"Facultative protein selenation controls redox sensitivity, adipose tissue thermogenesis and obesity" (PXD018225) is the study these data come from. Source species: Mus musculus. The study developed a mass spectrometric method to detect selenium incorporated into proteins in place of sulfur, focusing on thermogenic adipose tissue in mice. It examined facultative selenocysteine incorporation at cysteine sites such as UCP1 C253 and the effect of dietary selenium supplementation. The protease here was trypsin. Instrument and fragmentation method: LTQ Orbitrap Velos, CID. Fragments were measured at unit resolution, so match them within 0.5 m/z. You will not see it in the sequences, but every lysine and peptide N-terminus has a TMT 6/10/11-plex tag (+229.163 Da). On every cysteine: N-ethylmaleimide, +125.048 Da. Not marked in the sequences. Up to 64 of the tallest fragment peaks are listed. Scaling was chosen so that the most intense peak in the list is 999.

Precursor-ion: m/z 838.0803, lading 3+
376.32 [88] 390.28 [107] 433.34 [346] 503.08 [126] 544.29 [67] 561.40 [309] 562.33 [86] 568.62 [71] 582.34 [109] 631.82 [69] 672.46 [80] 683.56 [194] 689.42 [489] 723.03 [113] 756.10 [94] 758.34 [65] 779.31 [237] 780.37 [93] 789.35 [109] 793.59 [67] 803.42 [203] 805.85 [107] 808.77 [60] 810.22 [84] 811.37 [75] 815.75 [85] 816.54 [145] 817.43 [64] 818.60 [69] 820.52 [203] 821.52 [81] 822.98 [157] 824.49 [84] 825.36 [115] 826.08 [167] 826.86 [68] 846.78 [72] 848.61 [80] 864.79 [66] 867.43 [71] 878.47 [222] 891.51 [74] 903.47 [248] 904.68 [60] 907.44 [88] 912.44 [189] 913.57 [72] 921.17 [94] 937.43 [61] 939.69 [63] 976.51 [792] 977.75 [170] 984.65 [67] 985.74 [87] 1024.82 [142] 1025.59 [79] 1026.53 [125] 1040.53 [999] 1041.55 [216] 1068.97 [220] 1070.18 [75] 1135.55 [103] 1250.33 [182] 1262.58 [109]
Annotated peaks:
ion	m/z
y1 +K	376.32
y2 +G	433.34
y3 +Q	561.40
y4 +Q	689.42
y5 +M	820.52
y6 +S	907.44
y7 +C	1135.55
y10^2 +CVD	789.35
y12^2 +VG	867.43
b5	779.31
b5^2	390.28
b6 +V	878.47
b8^2 +GC	582.34
b9 +V	1262.58
b9^2	631.82
b12^2 +DCS	846.78
b13^2 +M	912.44
b14^2 +Q	976.51
b15^2 +Q	1040.53
b16^2 +G	1068.97
y3-NH3	544.29
b13-H2O^2	903.47
b11^2 or y5-NH3	803.42
y3+i	562.33
b5+i	780.37
y5+i	821.52
Peptide: HGNIQVGCVDCSMQQGK (confidence 0.99)
Chemical formula: C99[13C]8H172N28[15N]2O33S3; Theoretical neutral mass: 2511.2074 Da; Precursor mass error: +4.6 ppm; Explained intensity: 60%; Bonds covered: 12 of 16; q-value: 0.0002; Taxon: Mus musculus